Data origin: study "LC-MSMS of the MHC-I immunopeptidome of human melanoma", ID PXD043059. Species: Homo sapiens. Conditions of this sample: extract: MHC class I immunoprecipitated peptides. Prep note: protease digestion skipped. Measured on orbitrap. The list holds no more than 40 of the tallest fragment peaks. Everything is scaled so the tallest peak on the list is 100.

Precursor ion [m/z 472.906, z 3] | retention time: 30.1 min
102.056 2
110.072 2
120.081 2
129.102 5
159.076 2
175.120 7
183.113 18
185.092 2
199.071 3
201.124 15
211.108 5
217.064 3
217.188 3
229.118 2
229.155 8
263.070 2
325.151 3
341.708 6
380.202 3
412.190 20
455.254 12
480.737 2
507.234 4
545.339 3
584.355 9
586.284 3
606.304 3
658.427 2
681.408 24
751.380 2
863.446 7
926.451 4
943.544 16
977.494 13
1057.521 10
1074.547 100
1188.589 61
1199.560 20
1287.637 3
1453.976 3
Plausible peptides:
- EVNPNTRVMNSR	99%
Modifications: none
Explained intensity: 57%
Bonds covered: 7 of 11
Residues whose order the peaks leave open: E1-V2, T6-R7, M9-S11
Explained peaks:
- y9, 1074.55
- y10, 1188.59
- a2, 201.12
- y8, 977.49
- y9-17, 1057.52
- y7, 863.45
- y1, 175.12
- b2-18, 211.11
- y4, 507.23
- y10-17^2, 586.28
- y5, 606.30
- b3-18, 325.15
- y8-17^2, 480.74
- b2, 229.12
- a1, 102.06